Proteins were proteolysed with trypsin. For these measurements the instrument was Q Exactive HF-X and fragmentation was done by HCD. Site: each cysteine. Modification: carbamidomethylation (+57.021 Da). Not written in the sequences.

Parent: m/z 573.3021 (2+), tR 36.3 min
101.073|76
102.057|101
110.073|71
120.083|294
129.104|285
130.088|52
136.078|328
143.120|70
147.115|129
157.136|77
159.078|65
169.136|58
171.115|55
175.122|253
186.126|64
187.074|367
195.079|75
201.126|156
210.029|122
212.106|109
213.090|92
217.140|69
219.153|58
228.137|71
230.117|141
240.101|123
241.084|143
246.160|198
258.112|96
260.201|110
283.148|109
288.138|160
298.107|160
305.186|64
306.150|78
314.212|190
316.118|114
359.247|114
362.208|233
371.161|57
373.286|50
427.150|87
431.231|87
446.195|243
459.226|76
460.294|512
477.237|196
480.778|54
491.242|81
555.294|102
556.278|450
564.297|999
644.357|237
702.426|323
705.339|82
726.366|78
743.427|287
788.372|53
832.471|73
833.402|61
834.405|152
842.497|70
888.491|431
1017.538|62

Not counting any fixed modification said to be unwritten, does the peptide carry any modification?
Negative.

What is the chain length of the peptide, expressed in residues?
Number of residues: 10.

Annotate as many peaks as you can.
y1 175.122, y2 246.160, y3 359.247, y4 460.294, y6 702.426, y8 888.491, y9 1017.538, b2 258.112, b2-H2O 240.101, b2-NH3 241.084, b3-NH3 298.107, b4-NH3 427.150, a1 101.073, a2 230.117, prec-H2O++ 564.297, int(EGE) 316.118, E immonium 102.057

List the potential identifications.
QEGEEITIAR (prob. 0.99)

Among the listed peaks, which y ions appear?
y1, y2, y3, y4, y6, y8 and y9.

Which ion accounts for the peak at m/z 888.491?
m/z 888.491 is identified as y8, representing the last 8 residues (GEEITIAR), charge 1+.

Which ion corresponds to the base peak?
The signal at m/z 564.297 is annotated prec-H2O++: the whole peptide after loss of water.